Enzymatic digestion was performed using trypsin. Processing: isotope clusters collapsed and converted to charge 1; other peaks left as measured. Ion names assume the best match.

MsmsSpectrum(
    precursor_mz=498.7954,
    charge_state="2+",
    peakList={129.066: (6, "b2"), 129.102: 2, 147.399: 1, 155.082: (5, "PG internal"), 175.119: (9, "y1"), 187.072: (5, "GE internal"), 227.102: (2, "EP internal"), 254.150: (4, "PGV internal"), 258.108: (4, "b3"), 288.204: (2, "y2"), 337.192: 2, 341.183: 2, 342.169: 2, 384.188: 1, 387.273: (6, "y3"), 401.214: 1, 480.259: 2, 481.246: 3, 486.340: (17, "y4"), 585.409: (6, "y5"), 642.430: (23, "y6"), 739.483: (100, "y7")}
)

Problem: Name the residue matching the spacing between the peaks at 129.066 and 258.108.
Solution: They sit 129.042 apart, and that matches glutamate (E) (residue mass 129.043).

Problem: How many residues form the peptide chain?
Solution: It contains 10 residues.

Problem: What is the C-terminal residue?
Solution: R, that is, arginine.

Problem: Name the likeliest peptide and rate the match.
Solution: AGEPGVVVLR
Estimated probability: 0.99

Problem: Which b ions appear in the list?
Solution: b2 and b3.

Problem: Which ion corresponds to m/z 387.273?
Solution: The signal at m/z 387.273 corresponds to y3, namely the last 3 residues (VLR), charge 1+.